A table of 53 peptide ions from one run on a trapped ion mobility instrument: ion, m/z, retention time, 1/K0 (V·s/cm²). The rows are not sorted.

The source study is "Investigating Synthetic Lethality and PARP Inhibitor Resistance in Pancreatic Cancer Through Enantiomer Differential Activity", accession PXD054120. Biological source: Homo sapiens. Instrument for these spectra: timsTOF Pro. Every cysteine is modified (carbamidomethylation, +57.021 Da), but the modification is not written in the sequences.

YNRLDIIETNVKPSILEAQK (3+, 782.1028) RT 36.2 min; 1/K0 = 0.966
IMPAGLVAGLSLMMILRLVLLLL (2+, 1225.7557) RT 59.1 min; 1/K0 = 1.376
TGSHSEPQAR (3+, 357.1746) RT 6.3 min; 1/K0 = 0.686
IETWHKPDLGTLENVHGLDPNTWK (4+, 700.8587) RT 39.4 min; 1/K0 = 0.973
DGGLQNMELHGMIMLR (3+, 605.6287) RT 58.2 min; 1/K0 = 0.825
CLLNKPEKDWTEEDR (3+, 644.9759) RT 24.1 min; 1/K0 = 0.895
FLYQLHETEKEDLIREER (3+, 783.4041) RT 29.2 min; 1/K0 = 0.998
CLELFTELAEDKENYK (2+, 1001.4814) RT 41.6 min; 1/K0 = 1.209
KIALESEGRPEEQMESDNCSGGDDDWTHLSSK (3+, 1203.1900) RT 29.3 min; 1/K0 = 1.069
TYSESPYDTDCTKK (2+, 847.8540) RT 16.2 min; 1/K0 = 1.056
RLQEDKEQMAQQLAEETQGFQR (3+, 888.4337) RT 32.2 min; 1/K0 = 0.970
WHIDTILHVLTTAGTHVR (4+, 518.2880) RT 45.4 min; 1/K0 = 0.855
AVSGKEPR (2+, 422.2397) RT 6.8 min; 1/K0 = 0.796
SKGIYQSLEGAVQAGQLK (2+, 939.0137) RT 35.7 min; 1/K0 = 1.134
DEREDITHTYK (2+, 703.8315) RT 16.3 min; 1/K0 = 0.957
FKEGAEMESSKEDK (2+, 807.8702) RT 12.7 min; 1/K0 = 1.108
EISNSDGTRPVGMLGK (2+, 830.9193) RT 23.3 min; 1/K0 = 1.059
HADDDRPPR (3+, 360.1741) RT 7.0 min; 1/K0 = 0.730
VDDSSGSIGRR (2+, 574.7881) RT 11.7 min; 1/K0 = 0.914
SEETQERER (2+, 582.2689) RT 6.5 min; 1/K0 = 0.866
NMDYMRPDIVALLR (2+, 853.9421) RT 46.0 min; 1/K0 = 1.124
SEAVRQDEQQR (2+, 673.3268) RT 7.3 min; 1/K0 = 0.932
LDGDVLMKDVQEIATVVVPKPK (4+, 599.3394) RT 56.3 min; 1/K0 = 0.905
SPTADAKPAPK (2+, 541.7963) RT 10.6 min; 1/K0 = 0.869
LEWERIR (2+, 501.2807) RT 42.8 min; 1/K0 = 0.844
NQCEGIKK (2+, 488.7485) RT 7.1 min; 1/K0 = 0.829
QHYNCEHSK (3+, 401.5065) RT 4.5 min; 1/K0 = 0.703
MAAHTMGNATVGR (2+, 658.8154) RT 14.9 min; 1/K0 = 0.941
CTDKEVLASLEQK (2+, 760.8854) RT 26.4 min; 1/K0 = 1.002
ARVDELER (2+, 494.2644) RT 14.9 min; 1/K0 = 0.835
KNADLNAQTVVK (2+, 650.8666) RT 17.4 min; 1/K0 = 0.962
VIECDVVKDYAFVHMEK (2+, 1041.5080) RT 35.2 min; 1/K0 = 1.221
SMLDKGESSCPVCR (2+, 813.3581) RT 19.6 min; 1/K0 = 1.052
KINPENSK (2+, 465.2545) RT 6.8 min; 1/K0 = 0.808
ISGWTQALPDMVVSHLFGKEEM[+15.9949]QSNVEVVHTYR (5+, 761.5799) RT 48.7 min; 1/K0 = 0.984
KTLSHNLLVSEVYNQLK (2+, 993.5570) RT 35.1 min; 1/K0 = 1.196
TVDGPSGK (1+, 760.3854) RT 7.2 min; 1/K0 = 1.144
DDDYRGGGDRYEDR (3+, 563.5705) RT 13.8 min; 1/K0 = 0.819
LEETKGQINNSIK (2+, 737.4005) RT 16.6 min; 1/K0 = 1.018
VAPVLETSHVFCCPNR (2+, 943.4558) RT 31.4 min; 1/K0 = 1.168
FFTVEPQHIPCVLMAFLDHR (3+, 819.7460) RT 56.7 min; 1/K0 = 1.049
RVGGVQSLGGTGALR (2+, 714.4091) RT 22.5 min; 1/K0 = 0.990
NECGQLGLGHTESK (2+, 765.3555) RT 16.7 min; 1/K0 = 1.016
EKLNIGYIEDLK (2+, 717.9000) RT 35.6 min; 1/K0 = 1.051
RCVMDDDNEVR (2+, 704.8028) RT 16.2 min; 1/K0 = 0.966
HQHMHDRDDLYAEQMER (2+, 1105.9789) RT 16.4 min; 1/K0 = 1.166
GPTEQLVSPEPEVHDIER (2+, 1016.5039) RT 30.5 min; 1/K0 = 1.174
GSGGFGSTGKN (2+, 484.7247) RT 8.0 min; 1/K0 = 0.803
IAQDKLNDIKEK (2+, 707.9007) RT 15.7 min; 1/K0 = 1.016
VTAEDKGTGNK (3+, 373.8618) RT 6.6 min; 1/K0 = 0.703
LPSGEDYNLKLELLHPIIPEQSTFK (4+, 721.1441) RT 45.4 min; 1/K0 = 0.990
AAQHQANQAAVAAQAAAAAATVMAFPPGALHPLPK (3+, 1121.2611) RT 48.1 min; 1/K0 = 1.326
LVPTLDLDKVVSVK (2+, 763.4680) RT 41.1 min; 1/K0 = 1.106